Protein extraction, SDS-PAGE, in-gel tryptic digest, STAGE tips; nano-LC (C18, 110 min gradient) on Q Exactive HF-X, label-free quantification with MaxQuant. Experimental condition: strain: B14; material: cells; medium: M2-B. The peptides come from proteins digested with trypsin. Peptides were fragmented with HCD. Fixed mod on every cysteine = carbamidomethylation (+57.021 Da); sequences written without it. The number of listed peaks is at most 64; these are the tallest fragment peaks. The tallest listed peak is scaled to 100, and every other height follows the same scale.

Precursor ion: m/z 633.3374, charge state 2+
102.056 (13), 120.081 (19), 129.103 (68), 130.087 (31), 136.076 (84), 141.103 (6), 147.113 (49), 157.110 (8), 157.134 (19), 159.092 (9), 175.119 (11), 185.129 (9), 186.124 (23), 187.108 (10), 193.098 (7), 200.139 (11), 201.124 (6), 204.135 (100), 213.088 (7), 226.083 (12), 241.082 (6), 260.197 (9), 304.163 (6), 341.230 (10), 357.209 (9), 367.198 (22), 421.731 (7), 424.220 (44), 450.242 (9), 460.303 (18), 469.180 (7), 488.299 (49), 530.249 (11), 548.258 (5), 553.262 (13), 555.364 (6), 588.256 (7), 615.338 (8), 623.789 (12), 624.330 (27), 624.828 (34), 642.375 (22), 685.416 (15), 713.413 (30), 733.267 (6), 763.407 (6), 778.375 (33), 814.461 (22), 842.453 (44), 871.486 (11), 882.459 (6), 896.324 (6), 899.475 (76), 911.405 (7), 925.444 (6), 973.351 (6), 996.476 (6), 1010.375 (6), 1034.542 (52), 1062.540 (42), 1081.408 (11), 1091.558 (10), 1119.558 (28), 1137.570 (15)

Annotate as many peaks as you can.
y(2) at 204.135 | immonium Y at 136.076 | b(9) at 899.475 | y(1)-18 at 129.103 | a(10) at 1034.542 | b(4) at 488.299 | y(1) at 147.113 | y(4) at 424.220 | b(8) at 842.453 | b(10) at 1062.540 | precursor-17^2 at 624.828 | y(8) at 778.375 | y(1)-17 at 130.087 | b(7) at 713.413 | b(11) at 1119.558 | precursor-18^2 at 624.330 | y(2)-18 at 186.124 | b(6) at 642.375 | y(3) at 367.198 | a(8) at 814.461 | int IA-28 at 157.134 | immonium F at 120.081 | a(4) at 460.303 | a(7) at 685.416 | immonium E at 102.056 | y(5) at 553.262 | a(9) at 871.486 | y(2)-17 at 187.108 | y(11)-18 at 1091.558 | b(3) at 341.230 | b(7)^2 at 357.209 | int IA at 185.129 | b(9)^2 at 450.242 | b(8)^2 at 421.731 | y(10) at 996.476 | y(9) at 925.444

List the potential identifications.
RIAFPGAEGYGK
ID confidence: strong, 90%
Other possibilities: RLAFPGAEGYGK, very weak, 10%

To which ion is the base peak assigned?
That peak, m/z 204.135, is y(2): the last 2 residues (GK), charge 1+.

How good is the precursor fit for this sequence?
By calculation the m/z is 633.3355, which means an error of +3.0 ppm.

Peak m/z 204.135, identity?
That's y(2) at m/z 204.135, in other words the last 2 residues (GK), charge 1+.